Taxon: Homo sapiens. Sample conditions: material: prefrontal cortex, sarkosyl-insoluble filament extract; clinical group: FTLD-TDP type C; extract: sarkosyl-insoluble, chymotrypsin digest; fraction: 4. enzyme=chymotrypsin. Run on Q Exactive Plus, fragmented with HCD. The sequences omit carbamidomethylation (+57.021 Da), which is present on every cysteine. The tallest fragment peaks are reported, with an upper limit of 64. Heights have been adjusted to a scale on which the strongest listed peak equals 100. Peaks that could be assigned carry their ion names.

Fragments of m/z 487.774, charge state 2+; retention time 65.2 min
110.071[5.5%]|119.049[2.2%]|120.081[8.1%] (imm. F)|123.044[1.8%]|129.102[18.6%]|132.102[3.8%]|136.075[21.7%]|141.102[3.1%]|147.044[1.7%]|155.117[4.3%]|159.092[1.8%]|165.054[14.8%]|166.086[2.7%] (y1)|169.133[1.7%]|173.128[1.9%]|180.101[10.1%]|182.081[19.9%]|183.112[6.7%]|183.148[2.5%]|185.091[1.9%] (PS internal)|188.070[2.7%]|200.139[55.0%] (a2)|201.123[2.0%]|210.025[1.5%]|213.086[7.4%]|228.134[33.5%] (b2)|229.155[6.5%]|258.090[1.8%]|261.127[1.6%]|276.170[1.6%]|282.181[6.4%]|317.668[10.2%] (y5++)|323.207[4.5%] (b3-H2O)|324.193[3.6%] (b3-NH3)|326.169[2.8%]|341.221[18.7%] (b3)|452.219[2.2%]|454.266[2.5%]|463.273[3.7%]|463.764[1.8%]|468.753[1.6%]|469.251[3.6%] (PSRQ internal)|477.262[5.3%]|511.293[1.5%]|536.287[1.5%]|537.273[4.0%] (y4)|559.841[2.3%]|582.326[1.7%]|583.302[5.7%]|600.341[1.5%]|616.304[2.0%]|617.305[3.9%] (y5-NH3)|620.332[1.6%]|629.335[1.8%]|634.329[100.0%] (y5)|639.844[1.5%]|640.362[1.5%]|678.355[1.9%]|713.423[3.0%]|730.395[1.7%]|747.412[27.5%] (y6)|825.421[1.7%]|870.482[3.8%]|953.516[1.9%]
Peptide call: NLLPSRQF
Assignment confidence: 98%
Modified residues: none
Formula: C44H71N13O12
Monoisotopic mass: 973.5345 Da
Intensity explained: 57%
Bond coverage: 4 of 7
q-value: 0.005
Protein match: Small ribosomal subunit protein uS8 (RPS15A, P62244)
Location: 92-99
Neutral mass: 973.533 Da